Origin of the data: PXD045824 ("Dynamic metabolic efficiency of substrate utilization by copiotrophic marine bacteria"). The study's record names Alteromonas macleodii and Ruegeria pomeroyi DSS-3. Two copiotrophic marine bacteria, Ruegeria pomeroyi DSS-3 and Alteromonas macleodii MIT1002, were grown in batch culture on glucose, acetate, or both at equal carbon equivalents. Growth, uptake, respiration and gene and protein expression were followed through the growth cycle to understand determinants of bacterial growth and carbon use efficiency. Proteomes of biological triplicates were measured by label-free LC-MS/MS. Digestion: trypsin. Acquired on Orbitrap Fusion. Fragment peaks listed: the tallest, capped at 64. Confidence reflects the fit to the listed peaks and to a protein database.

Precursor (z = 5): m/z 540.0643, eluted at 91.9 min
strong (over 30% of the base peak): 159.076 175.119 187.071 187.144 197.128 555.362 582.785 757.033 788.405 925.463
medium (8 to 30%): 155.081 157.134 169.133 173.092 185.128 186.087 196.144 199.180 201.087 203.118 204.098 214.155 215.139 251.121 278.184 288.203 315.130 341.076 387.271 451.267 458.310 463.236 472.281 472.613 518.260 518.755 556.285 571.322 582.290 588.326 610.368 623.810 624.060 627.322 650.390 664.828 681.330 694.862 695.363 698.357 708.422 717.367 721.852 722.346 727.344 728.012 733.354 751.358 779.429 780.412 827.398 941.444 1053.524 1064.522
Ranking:
1) DAQLANDRVAAENFQQHAEHYLR (firm)
Molecular formula: C115H174N38O38
Precursor mass error: -0.0 ppm
Backbone bonds with an ion: 14 of 22
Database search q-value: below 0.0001
From protein: DUF4167 domain-containing protein (SPO2459, Q5LQM9)
Species: Ruegeria pomeroyi
Observed mass: 2695.285 Da
Peak identities: 159.076 (a2), 788.405 (y6), 187.071 (b2), 175.119 (y1), 925.463 (y7), 757.033 (y19 3+), 582.785 (y9-NH3 2+), 315.130 (b3), 588.326 (y4), 173.092 (internal-AE-CO), 717.367 (y5), 463.236 (y7 2+), 201.087 (internal-AE), 733.354 (y18 3+), 451.267 (y3), 157.134 (internal-LA-CO), 288.203 (y2), 664.828 (y10 2+), 1053.524 (y8), 185.128 (internal-LA), 721.852 (y11 2+), 582.290 (y9-H2O 2+), 518.260 (y8-H2O 2+), 186.087 (internal-AN)